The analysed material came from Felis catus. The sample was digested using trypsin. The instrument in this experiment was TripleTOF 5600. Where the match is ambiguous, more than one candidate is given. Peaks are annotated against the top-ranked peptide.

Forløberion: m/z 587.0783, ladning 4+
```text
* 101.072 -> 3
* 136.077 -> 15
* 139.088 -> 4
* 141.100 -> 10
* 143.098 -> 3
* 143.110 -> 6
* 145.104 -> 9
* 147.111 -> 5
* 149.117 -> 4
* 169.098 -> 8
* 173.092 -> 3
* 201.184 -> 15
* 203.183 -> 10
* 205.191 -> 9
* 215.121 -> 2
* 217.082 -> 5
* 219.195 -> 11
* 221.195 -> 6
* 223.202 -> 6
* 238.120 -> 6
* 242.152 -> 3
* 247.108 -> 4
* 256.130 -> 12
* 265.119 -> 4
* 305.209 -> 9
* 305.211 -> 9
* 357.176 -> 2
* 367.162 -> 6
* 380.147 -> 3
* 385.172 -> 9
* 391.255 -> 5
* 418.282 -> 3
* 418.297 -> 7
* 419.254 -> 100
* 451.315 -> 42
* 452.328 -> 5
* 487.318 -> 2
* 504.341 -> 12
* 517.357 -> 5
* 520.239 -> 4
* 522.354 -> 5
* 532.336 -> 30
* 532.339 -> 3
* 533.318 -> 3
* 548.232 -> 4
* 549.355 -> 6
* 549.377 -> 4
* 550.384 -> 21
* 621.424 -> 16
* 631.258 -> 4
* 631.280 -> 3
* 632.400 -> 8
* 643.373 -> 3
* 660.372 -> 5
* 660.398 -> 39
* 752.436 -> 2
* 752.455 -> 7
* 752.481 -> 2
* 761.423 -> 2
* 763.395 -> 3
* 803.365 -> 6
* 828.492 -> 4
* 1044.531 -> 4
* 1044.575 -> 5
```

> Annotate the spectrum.
451.32 = y1 +K[iTRAQ8plex], 550.38 = y2 +V, 621.42 = y3 +A, 752.46 = y4 +M, 419.25 = b1 +[iTRAQ8plex]-N, 532.34 = b2 +L, 660.40 = b3 +Q, 828.49 = b5 +PA, 1044.58 = b7 +SE, 643.37 = b3-NH3, 391.26 = a1, 504.34 = a2, 632.40 = a3, 169.10 = internal-PA, 173.09 = internal-TA, 217.08 = internal-SE, 238.12 = internal-PAS-H2O, 242.15 = internal-LQ, 247.11 = internal-YT-H2O, 256.13 = internal-PAS, 265.12 = internal-YT, 380.15 = internal-SEY, 385.17 = internal-PASE, 548.23 = internal-PASEY, 101.07 = Imm-Q, 136.08 = Imm-Y, 305.21 = whole tag

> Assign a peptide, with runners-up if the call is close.
[iTRAQ8plex]-NLQPASEYTATLMAVK[iTRAQ8plex]
Match probability: 99%

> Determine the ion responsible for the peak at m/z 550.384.
The peak at m/z 550.384 comes from y2, that is, the last 2 residues (VK), charge 1+.

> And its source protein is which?
Fibronectin (FN1, A0ABI7ZUC0), residues 1055 to 1070.